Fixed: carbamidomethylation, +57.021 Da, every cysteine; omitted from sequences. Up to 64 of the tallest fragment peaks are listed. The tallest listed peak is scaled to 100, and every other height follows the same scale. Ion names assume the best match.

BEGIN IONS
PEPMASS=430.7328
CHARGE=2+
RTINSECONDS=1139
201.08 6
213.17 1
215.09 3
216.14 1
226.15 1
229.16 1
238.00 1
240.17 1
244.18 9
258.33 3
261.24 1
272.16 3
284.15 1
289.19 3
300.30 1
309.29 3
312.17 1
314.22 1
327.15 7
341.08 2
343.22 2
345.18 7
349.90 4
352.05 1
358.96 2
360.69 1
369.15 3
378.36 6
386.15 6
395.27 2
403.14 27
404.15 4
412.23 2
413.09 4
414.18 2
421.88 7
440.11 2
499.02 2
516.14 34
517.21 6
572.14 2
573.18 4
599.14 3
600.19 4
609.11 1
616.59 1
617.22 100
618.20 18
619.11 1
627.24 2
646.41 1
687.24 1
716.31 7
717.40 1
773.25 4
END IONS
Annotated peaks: y5 617.22 | y4 516.14 | y3 403.14 | y5 iso1 618.20 | b3 244.18 | b4-H2O 327.15 | y6 716.31 | b4 345.18 | y4 iso1 517.21 | y3-NH3 386.15 | y5-NH3 600.19 | y3 iso1 404.15 | y7 773.25 | y5 2+ 309.29 | y2 289.19 | y2-NH3 272.16 | y5-H2O 599.14 | y6 iso1 717.40
Leading candidate: SGVTINNR
Estimated confidence: secure, 99%
Modified residues: none; Precursor error: -0.2 ppm; Matched intensity: 76%; Cleavages seen: 6 of 7; Stretches of unproven order: N7-R8

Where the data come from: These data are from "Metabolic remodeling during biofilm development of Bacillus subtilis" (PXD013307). The sample is from Bacillus subtilis subsp. subtilis NCIB 3610 = ATCC 6051 = DSM 10. The sample: strain: NCIB 3610; material: pellicle biofilm cells; time: 28 h. Digest: trypsin. The fragments were produced by HCD. Fragments were measured at unit resolution, so match them within 0.5 m/z.